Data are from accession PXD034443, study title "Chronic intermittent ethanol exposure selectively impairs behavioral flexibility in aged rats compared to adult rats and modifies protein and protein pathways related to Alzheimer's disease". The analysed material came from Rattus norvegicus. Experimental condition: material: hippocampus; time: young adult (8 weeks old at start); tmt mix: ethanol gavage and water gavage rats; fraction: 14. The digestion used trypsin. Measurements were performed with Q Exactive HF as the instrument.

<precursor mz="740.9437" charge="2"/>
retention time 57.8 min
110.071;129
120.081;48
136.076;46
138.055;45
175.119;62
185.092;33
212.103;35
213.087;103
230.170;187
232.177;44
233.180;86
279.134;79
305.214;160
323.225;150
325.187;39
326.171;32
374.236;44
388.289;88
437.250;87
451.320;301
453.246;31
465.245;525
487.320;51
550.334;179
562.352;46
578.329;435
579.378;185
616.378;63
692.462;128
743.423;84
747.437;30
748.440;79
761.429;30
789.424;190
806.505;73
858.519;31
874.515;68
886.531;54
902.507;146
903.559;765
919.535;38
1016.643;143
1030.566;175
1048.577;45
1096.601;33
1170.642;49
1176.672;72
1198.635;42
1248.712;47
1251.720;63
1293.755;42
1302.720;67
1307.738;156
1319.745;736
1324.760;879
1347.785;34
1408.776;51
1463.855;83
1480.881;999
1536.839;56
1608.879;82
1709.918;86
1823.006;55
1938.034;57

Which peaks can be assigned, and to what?
ion	m/z
y1+ +K[TMTpro]	451.320
y2+ +Q	579.378
y3+ +L	692.462
y4+ +N	806.505
y5+ +P	903.559
y6+ +L	1016.643
b1+ +[TMTpro]-C[Carbamidomethyl]	465.245
b2+ +L	578.329
b4+ +PN	789.424
b5+ +L	902.507
b6+ +Q	1030.566
y2-NH3+	562.352
y5-NH3+	886.531
a1+	437.250
a2+	550.334
a4+	761.429
a5+	874.515
precursor+	1480.881
int LPN	325.187
int PNLQ	453.246
tag ion	305.214

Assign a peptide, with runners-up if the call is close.
1. [TMTpro]-C[Carbamidomethyl]LPNLQK[TMTpro], probability 99%

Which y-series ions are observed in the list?
y1, y2, y3, y4, y5 and y6.

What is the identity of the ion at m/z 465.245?
The ion b1+ accounts for m/z 465.245: the first residue (C), charge 1+.